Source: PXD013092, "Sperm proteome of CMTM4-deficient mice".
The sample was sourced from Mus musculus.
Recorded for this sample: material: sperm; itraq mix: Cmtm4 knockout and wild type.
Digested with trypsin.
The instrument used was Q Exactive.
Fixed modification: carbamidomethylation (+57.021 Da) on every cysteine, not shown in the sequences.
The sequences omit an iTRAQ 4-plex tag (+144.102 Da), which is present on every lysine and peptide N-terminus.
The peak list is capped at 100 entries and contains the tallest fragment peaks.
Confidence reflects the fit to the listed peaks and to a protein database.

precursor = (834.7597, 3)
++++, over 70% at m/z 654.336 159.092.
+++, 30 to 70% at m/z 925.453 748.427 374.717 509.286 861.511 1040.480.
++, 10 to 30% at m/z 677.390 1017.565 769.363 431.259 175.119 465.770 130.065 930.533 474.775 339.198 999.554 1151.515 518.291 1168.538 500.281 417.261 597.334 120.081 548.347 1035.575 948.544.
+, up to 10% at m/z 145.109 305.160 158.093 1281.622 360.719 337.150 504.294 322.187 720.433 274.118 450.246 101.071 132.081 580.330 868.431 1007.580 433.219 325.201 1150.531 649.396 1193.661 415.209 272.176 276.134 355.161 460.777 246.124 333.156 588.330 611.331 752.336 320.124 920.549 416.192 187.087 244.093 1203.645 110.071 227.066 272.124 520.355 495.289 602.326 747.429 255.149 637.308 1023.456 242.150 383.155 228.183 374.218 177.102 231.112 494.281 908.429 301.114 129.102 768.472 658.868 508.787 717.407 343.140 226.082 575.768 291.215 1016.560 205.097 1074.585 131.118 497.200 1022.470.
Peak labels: y1 +R 175.12, y2 +F 322.19, y3 +Q 450.25, y5 +GF 654.34, y6 +D 769.36, y7 +V 868.43, y8 +G 925.45, y9 +D 1040.48, y10 +Q 1168.54, y11 +L 1281.62, b2 +MK 548.35, b3 +E 677.39, b3 2+ 339.20, b4 +A 748.43, b4 2+ 374.72, b5 +L 861.51, b5 2+ 431.26, b6 +S 948.54, b6 2+ 474.78, b7 +S 1035.58, b7 2+ 518.29, b8 2+ +W 611.33, y1-NH3 158.09, y2-NH3 305.16, y3-NH3 433.22, y5-NH3 637.31, y6-NH3 752.34, y8-NH3 908.43, y9-H2O 1022.47, y9-NH3 1023.46, y10-H2O 1150.53, y10-NH3 1151.52, y10-H2O 2+ 575.77, b6-H2O 930.53, b6-H2O 2+ 465.77, b7-H2O 1017.57, b7-H2O 2+ 509.29, b8-H2O 1203.65, b8-H2O 2+ 602.33, b9-H2O 2+ 658.87, a2 520.36, a3 649.40, a4 720.43, a6 920.55, a7 1007.58, int. GF-CO 177.10, int. GF 205.10, int. LQ 242.15, int. QD 244.09, int. SW-CO 246.12, int. DGV 272.12, int. SW 274.12, int. FQ 276.13, int. QDG 301.11, int. DGF 320.12, int. GFQ 333.16, Imm-Q 101.07, Imm-F 120.08, Imm-W 159.09, whole tag 145.11
Ranked matches:
* MKEALSSWLQDGVDGFQFR [very strong, 99%]
Modified residues: only the fixed ones; Molecular formula: C107[13C]6H172N28[15N]2O32S; Calculated monoisotopic mass: 2501.2617 Da; Intensity explained: 79%; Backbone bonds with an ion: 16 of 18; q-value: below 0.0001; Protein: Amino acid transporter heavy chain SLC3A2 (Slc3a2, P10852); Protein positions: 224-242; Organism: Mus musculus; Observed mass: 2501.257 Da; Residues the ladder does not order: M1-K2, G15-F16